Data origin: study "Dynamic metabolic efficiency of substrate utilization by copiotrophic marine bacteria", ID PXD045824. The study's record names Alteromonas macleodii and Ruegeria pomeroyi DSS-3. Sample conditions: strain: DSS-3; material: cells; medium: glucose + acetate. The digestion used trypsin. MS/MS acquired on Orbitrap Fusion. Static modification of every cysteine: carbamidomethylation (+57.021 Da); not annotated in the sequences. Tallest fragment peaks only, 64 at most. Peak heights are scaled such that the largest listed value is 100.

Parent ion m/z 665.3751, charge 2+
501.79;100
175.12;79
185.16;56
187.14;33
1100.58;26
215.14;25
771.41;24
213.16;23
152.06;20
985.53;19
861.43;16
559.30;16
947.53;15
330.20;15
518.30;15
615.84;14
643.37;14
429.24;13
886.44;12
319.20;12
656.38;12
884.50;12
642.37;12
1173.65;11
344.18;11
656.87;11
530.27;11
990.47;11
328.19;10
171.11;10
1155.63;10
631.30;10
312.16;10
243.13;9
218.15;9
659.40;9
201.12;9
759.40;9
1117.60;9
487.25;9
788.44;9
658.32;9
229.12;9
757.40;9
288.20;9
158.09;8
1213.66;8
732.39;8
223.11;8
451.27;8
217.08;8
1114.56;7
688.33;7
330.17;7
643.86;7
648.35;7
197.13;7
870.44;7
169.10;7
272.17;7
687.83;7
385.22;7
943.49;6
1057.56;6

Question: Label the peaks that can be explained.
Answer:
- y1, 175.12
- y5, 659.40
- y5²⁺, 330.20
- y6, 788.44
- y7²⁺, 451.27
- y8²⁺, 501.79
- y9, 1117.60
- y9²⁺, 559.30
- y10²⁺, 615.84
- b2, 213.16
- b3, 328.19
- b4, 429.24
- b8, 886.44
- b10, 1155.63
- y1-NH3, 158.09
- y5-NH3, 642.37
- y6-NH3, 771.41
- y7-NH3, 884.50
- y8-NH3, 985.53
- y9-NH3, 1100.58
- y10-NH3, 1213.66
- a2, 185.16
- precursor-H2O²⁺, 656.38
- precursor-NH3²⁺, 656.87
- int TL-CO, 187.14
- int TL-H2O, 197.13
- int LD-CO, 201.12
- int TL, 215.14
- int DT, 217.08
- int LD, 229.12
- int LE, 243.13
- int LDT-H2O, 312.16
- int LDT, 330.17
- int TLE, 344.18

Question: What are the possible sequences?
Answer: VLDTLETNLRR, 99%
Another precursor seems to contribute: KGVSDGSKELEEDVAQTAK [z=3] - y2 218.15, y3 319.20, b5 487.25, y5 518.30, b7 631.30, y7 732.39, b8 759.40, y8 861.43, y9 990.47